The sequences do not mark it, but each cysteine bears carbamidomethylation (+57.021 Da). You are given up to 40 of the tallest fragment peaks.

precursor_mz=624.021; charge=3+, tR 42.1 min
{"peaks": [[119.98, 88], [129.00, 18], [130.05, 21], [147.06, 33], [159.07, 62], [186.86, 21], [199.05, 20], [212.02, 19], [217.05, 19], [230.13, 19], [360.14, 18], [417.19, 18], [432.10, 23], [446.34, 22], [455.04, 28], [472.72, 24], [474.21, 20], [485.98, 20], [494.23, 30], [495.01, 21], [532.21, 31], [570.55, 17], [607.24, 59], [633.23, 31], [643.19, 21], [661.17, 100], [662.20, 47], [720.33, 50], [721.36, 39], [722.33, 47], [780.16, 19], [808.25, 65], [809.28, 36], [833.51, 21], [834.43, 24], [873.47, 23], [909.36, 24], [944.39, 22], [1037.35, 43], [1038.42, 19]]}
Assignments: 147.06 -> y(1)+, 494.23 -> y(4)+, 607.24 -> y(5)+, 720.33 -> y(6)+, 833.51 -> y(7)+, 417.19 -> y(7)++, 532.21 -> b(4)+, 661.17 -> b(5)+, 808.25 -> b(6)+, 909.36 -> b(7)+, 455.04 -> b(7)++, 1037.35 -> b(8)+, 130.05 -> y(1)-NH3+, 643.19 -> b(5)-H2O+, 446.34 -> b(7)-H2O++, 633.23 -> a(5)+, 129.00 -> a(1)+ or y(1)-H2O+, 472.72 -> y(8)-NH3++ or y(8)-H2O++, 119.98 -> imm. F, 662.20 -> b(5)+ 13C, 809.28 -> b(6)+ 13C, 1038.42 -> b(8)+ 13C
Peptide call: RFDLEFTQLLISFLK - 0.99
Theoretical neutral mass: 1869.0400 Da
Cleavages seen: 9 of 14
Protein: Gamma-tubulin complex component 2 homolog (Grip84, Q9XYP7)
Residues: 797-811
Observed mass: 1869.041 Da
Order not shown by the fragments: R1-L4, S12-L14

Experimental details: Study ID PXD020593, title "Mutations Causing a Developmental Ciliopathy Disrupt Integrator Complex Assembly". Species in the dataset: Drosophila melanogaster and Homo sapiens. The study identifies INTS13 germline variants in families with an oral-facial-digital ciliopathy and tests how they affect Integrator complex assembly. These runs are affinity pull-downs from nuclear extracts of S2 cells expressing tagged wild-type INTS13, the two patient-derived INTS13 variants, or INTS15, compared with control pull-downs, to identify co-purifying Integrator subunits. Sample conditions: strain: S2. The sample was digested using trypsin. The experiment used Orbitrap Fusion as its mass spectrometer. Fragment masses are of low resolution, good to about 0.5 m/z.